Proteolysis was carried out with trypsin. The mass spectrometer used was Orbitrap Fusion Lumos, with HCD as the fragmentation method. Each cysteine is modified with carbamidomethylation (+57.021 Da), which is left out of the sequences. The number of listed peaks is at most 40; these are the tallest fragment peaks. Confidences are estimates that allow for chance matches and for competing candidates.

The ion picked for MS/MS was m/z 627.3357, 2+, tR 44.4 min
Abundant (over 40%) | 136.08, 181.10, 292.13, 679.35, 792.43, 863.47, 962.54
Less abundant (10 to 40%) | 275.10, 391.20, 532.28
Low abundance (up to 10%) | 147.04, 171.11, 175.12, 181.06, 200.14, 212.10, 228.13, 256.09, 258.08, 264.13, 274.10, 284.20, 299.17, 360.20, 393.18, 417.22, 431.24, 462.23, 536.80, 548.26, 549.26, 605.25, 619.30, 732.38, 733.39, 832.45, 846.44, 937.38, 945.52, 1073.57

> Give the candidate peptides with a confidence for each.
YQVALFTAANR (99%)

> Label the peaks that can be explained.
Imm-Y at 136.08; VA internal at 171.11; y1 at 175.12; QV-CO internal at 200.14; QV internal at 228.13; a2 at 264.13; b2-NH3 at 275.10; VAL internal at 284.20; b2 at 292.13; QVA internal at 299.17; y3 at 360.20; b3 at 391.20; y4 at 431.24; b4 at 462.23; y5 at 532.28; y10-H2O++ at 536.80; y6 at 679.35; y7 at 792.43; y8-NH3 at 846.44; y8 at 863.47; y9-NH3 at 945.52; y9 at 962.54; y10-NH3 at 1073.57